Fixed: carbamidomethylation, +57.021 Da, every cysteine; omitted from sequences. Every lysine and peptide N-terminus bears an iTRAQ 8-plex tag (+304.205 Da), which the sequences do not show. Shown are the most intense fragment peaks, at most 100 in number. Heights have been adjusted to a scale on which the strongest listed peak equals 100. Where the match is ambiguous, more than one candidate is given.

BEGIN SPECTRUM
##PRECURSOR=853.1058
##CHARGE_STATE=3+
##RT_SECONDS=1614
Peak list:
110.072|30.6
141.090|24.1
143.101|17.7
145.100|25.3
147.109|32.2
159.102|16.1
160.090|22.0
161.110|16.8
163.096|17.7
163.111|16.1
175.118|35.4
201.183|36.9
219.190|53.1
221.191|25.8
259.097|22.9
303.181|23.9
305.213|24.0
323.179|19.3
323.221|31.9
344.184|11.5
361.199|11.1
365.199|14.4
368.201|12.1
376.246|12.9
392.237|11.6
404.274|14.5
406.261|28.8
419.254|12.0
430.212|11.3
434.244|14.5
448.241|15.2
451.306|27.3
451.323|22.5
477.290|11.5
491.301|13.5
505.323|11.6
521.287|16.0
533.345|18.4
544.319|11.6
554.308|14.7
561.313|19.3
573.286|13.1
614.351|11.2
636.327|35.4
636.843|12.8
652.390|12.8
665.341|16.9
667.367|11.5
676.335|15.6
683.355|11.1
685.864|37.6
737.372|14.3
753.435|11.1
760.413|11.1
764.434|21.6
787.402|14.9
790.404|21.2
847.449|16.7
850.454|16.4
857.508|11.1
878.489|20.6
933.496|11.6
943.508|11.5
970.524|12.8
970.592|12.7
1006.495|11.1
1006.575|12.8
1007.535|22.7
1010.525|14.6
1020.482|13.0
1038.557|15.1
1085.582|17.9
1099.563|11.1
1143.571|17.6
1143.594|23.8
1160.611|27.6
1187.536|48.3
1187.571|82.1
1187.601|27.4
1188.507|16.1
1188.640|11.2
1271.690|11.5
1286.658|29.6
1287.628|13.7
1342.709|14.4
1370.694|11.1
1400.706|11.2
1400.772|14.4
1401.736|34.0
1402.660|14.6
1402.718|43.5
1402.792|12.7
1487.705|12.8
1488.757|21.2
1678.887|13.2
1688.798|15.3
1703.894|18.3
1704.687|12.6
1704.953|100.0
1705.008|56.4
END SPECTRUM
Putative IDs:
* TVCVNQHQVPNWNDICLR (confidence 0.90)
Modified residues: only the fixed ones; Elemental formula: C102[13C]7H173N34[15N]O32S2; Precursor error: +12.6 ppm; Explained intensity: 19%; Neutral mass: 2556.296 Da; Residues the ladder does not order: C3-V4, N5-H7, P10-N13, C16-L17
What each peak is: 110.072 [imm H] | 175.118 [y1] | 305.213 [intact tag] | 406.261 [b1] | 448.241 [y3] | 505.323 [b2] | 561.313 [y4] | 636.327 [b8++] | 676.335 [y5] | 685.864 [b9++] | 764.434 [b4] | 1143.594 [b7] | 1187.571 [y9] | 1370.694 [b9]

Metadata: Organism of origin: Arachis hypogaea. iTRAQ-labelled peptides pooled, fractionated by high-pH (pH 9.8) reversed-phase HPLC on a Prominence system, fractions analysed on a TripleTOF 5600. enzyme=trypsin. Mass spectrometer: TripleTOF 5600.